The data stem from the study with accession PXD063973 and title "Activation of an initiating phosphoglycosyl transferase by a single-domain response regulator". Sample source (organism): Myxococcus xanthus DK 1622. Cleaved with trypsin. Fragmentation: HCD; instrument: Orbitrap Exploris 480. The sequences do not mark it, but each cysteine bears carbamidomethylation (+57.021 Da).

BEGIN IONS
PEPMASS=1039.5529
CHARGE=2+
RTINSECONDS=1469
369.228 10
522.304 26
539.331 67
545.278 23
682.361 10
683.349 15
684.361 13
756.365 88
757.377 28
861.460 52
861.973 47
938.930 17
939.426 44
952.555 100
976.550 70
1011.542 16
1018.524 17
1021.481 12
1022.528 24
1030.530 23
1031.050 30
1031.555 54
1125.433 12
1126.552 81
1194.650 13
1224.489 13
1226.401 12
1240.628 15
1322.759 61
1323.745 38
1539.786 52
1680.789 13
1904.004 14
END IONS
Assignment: LQDRQDALADNSLVPPVAR
Match confidence: probable
Formula: C88H148N28O30
Precursor error: -0.2 ppm
Matched intensity: 60%
Protein match: cytochrome-c oxidase (coxB, Q1CZF2)
Species: Myxococcus xanthus
Measured neutral mass: 2077.091 Da
Fragment matches: y5-NH3 = 522.304, y5 = 539.331, b6 = 756.365, y16²⁺ = 861.460, y9 = 952.555, b9 = 1011.542, p-H2O²⁺ = 1030.530, p-NH3²⁺ = 1031.050, p-NH3²⁺ 13C = 1031.555, b10 = 1126.552, y13 = 1322.759, b14 = 1539.786, b18 = 1904.004